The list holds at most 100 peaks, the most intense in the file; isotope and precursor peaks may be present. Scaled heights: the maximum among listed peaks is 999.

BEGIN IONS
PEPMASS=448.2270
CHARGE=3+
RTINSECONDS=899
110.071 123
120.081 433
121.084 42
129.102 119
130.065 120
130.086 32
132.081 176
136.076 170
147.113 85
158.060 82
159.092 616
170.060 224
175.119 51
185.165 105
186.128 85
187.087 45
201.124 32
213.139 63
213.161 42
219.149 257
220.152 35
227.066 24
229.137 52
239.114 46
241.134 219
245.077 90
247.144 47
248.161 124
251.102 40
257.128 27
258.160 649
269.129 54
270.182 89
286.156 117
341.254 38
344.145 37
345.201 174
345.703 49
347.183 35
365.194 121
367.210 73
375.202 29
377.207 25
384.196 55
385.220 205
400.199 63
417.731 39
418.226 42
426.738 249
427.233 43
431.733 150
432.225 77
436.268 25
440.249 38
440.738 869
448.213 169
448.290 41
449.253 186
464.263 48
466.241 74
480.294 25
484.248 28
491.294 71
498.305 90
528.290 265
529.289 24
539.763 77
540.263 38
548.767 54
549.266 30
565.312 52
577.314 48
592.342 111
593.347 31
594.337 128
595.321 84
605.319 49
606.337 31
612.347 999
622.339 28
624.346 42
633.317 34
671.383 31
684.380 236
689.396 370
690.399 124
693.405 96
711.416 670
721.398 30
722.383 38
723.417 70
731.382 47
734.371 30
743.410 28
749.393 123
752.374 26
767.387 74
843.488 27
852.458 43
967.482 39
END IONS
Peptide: FVEDYPTSTKR - 99%
Chemical formula: C60H91N15O20
Calculated monoisotopic mass: 1341.6565 Da
Precursor error: +2.0 ppm
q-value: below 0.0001
Protein match: Tetratricopeptide TPR_1 repeat-containing protein (Celly_2286, F0RGB5)
Taxon: Cellulophaga lytica
Order not fixed by the main ion series: F1-V2, S8-K10
What each peak is: Imm-F (120.081), y6 (689.396), a2 (219.149), y6²⁺ (345.201), Imm-Y (136.076), y6 iso1 (690.399), y5 (592.342), y9-H2O²⁺ (539.763), y4 (491.294), y9²⁺ (548.767), y1 (175.119), y6²⁺ iso1 (345.703), b2 (247.144), y7 (852.458), Imm-F iso1 (121.084), y8 (967.482), y7-H2O²⁺ (417.731), y9-H2O²⁺ iso1 (540.263), internal VED (344.145), a2 iso1 (220.152), y6-H2O (671.383), y5 iso1 (593.347), y9²⁺ iso1 (549.266), y8²⁺ (484.248)

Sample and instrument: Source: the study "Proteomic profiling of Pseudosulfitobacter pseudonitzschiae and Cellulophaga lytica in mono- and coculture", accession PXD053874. Organisms in this study: Cellulophaga lytica and Pseudosulfitobacter pseudonitzschiae. Sample conditions: material: cells from agar colonies; medium: RMAR agar (1.2% agar). Enzyme: trypsin. How were the spectra acquired? On Orbitrap Exploris 480, using HCD.